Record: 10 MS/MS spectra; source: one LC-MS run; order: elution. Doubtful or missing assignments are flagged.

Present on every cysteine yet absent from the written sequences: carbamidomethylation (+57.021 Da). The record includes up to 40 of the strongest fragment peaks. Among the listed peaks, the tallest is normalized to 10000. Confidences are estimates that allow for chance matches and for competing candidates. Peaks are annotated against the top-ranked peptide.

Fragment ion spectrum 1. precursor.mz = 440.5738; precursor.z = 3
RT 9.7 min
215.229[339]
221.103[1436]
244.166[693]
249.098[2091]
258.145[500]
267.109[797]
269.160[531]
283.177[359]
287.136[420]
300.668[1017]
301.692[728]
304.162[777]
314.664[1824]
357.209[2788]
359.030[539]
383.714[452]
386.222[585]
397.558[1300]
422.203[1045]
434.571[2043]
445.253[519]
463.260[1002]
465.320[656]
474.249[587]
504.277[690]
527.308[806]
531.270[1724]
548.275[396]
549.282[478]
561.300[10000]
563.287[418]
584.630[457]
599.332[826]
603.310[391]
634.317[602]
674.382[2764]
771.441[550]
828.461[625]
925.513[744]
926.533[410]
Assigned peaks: y2 at 304.162, y3 at 504.277, y4 at 561.300, y5 at 674.382, y6 at 771.441, y6^2+ at 386.222, y7 at 828.461, y8 at 925.513, y8^2+ at 463.260, y9^2+ at 527.308, y10^3+ at 397.558, b2 at 267.109, b5 at 549.282, y2-NH3 at 287.136, b2-H2O at 249.098, b4-H2O at 474.249, b5-H2O at 531.270, b6-H2O^2+ at 314.664, prec-H2O^3+ at 434.571, GK[+72.0211] internal at 258.145, KPG internal at 283.177
Sequence: EHKPGPIGK[+72.0211]ER
Probability: 0.75
Runners-up: -

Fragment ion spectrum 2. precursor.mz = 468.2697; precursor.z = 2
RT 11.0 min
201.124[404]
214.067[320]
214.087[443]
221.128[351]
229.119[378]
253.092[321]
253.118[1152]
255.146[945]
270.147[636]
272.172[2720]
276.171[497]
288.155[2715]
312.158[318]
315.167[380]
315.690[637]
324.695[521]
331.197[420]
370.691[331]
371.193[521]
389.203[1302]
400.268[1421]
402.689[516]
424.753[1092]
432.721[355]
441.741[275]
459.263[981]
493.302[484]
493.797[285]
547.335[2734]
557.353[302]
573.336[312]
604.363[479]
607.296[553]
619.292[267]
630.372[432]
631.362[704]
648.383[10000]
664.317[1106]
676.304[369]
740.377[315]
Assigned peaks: y2 at 272.172, y3 at 400.268, y4 at 547.335, y5 at 648.383, y5^2+ at 324.695, y6^2+ at 424.753, b2 at 288.155, b3 at 389.203, y2-NH3 at 255.146, y5-H2O at 630.372, y5-NH3 at 631.362, y5-H2O^2+ at 315.690, b2-H2O at 270.147, b3-H2O at 371.193, prec-H2O^2+ at 459.263, FK internal at 276.171
Sequence: SK[+72.0211]TFKPR
Probability: 0.90
Runners-up: -
Calculated monoisotopic mass: 934.5236 Da; Mass error: +1.3 ppm; Organism: Homo sapiens; Residues the ladder does not order: P6-R7

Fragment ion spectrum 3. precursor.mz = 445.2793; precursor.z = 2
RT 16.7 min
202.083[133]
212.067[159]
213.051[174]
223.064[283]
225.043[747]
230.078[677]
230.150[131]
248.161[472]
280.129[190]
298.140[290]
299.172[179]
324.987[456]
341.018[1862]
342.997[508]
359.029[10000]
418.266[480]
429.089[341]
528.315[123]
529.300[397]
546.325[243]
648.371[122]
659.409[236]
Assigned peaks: y5 at 648.371
Sequence: LKGPKFK[+72.0211]
Probability: 0.20
Runners-up: LKGPK[+72.0211]FK - 0.15
Positional isomers that this scan does not fully resolve.

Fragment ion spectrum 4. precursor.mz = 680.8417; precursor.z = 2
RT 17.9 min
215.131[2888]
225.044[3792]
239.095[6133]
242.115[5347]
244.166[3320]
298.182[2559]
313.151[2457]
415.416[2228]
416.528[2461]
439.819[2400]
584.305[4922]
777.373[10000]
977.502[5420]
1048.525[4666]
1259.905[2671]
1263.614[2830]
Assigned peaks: y7 at 777.373, y8 at 977.502, y9 at 1048.525, y12 at 1263.614, b3 at 242.115, b4 at 313.151, b6 at 584.305
Sequence: PGSAAK[+72.0211]GSELSER
Probability: 0.40
Runners-up: -

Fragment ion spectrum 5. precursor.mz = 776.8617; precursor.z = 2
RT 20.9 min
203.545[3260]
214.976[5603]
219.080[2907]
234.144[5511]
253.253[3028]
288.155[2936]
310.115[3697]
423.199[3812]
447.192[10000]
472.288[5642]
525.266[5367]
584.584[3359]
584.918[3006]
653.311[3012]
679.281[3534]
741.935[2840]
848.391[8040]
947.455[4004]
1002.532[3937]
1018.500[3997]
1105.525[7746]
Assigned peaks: y2 at 234.144, y4 at 525.266, y7 at 848.391, y8 at 947.455, y9 at 1018.500, y10 at 1105.525, b3 at 447.192, a2 at 219.080, K[+72.0211]S internal at 288.155, VGHE internal at 423.199
Sequence: MDK[+72.0211]SAVGHEYQSK with an M+1 precursor
Probability: 0.90
Runners-up: -
Calculated monoisotopic mass: 1550.7035 Da; Organism: Homo sapiens; Residues the ladder does not order: M1-K3, G7-E9, Y10-Q11, S12-K13

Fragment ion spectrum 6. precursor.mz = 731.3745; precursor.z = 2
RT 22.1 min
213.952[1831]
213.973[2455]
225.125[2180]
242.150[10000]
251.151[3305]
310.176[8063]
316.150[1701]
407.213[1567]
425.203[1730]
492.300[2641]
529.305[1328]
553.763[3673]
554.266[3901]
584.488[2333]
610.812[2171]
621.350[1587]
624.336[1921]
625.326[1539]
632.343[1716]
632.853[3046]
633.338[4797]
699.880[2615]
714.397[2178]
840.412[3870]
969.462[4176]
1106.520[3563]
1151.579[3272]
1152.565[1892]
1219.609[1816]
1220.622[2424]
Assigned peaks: y2 at 310.176, y3 at 425.203, y4 at 625.326, y6 at 840.412, y7 at 969.462, y8 at 1106.520, y8^2+ at 553.763, y9 at 1219.609, b2 at 242.150, b4 at 492.300, b5 at 621.350, b9 at 1151.579, b2-NH3 at 225.125, LH internal at 251.151, K[+72.0211]D internal at 316.150, y8^2+ iso1 at 554.266, y9 iso1 at 1220.622
Sequence: LQLHESQK[+72.0211]DYK with an M+1 precursor
Probability: 0.90
Runners-up: -
Calculated monoisotopic mass: 1459.7307 Da; Organism: Homo sapiens; Residues the ladder does not order: L1-Q2, S6-Q7, Y10-K11

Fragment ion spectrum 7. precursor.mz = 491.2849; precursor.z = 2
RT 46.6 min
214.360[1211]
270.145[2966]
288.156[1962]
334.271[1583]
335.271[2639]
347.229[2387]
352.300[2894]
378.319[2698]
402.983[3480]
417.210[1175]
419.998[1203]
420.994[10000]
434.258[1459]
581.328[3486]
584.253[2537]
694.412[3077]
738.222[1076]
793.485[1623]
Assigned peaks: y2 at 347.229, y3 at 434.258, y4 at 581.328, y5 at 694.412, y6 at 793.485, b3 at 288.156, b3-H2O at 270.145
Sequence: TSVLFSK[+72.0211]K
Probability: 0.75
Runners-up: TSVLFSKK[+72.0211] - 0.10
Positional isomers that this scan does not fully resolve.
Organism: Homo sapiens

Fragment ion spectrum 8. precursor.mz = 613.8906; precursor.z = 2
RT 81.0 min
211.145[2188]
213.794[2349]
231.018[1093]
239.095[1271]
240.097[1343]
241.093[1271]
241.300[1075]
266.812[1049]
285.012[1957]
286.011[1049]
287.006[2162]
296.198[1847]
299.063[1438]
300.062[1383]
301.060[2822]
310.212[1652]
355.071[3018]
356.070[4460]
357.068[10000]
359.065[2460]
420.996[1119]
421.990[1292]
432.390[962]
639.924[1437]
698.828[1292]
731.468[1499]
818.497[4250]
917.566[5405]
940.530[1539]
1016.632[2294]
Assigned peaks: y6 at 731.468, y7 at 818.497, y8 at 917.566, y9 at 1016.632, b2 at 211.145, b3 at 310.212, PVV internal at 296.198
Sequence: LPVVSSVVK[+72.0211]VK
Probability: 0.35
Runners-up: -

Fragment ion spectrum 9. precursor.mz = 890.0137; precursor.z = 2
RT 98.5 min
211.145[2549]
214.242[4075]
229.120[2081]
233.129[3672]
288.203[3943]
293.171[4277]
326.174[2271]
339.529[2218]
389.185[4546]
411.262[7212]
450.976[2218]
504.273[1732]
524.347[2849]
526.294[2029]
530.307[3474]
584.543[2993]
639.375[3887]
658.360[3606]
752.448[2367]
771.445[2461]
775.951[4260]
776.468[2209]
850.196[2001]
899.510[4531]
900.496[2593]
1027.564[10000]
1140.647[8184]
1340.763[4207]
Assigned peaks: y2 at 288.203, y4 at 530.307, y5 at 658.360, y6 at 771.445, y7 at 899.510, y8 at 1027.564, y9 at 1140.647, y10 at 1340.763, y12^2+ at 775.951, b2 at 229.120, b3 at 326.174, b5 at 639.375, b6 at 752.448, PL internal at 211.145, PLK[+72.0211] internal at 411.262, PLK[+72.0211]L internal at 524.347
Sequence: LDPLK[+72.0211]LQQLQNQIR
Probability: 0.75
Runners-up: -

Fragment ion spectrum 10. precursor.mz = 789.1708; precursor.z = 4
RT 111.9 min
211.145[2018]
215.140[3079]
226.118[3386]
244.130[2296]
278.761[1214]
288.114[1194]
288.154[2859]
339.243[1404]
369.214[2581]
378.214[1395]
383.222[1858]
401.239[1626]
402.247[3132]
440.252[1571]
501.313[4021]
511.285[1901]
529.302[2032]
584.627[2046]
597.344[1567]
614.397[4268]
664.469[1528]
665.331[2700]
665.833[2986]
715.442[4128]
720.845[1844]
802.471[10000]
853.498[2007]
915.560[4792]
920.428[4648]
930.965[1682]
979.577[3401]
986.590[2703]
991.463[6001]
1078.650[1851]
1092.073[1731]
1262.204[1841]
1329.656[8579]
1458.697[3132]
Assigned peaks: y3 at 383.222, y8 at 920.428, y9 at 991.463, y12 at 1329.656, y12^2+ at 665.331, y13 at 1458.697, b2 at 215.140, b6 at 529.302, y13-H2O^2+ at 720.845, b4-H2O at 369.214, b5-H2O at 440.252, b6-H2O at 511.285, TAA-H2O internal at 226.118, TAA internal at 244.130, LSK[+72.0211] internal at 401.239, y12^2+ iso1 at 665.833
Sequence: TLTAAAVSGAQPILSK[+72.0211]LEPQIASASEYAHR with an M+1 precursor
Probability: 0.35
Runners-up: -

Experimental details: Sample origin: Homo sapiens. The study asks whether the sirtuins SIRT1 and SIRT3 remove lysine lactylation (Kla) and which proteins they target. Proteins from wild-type, SIRT1 knockout and SIRT3 knockout HepG2 cells were digested, and lactylated or acetylated peptides were enriched with pan-specific antibodies and quantified. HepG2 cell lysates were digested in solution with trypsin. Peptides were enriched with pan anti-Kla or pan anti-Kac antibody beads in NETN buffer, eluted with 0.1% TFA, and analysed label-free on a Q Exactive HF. Conditions of this sample: strain: HepG2; material: cells; health: hepatoblastoma; genotype: SIRT1 knockout; extract: lysine lactylation peptide enrichment (pan anti-Kla). Proteolysis: trypsin. Instrument: Q Exactive HF; fragmentation: HCD.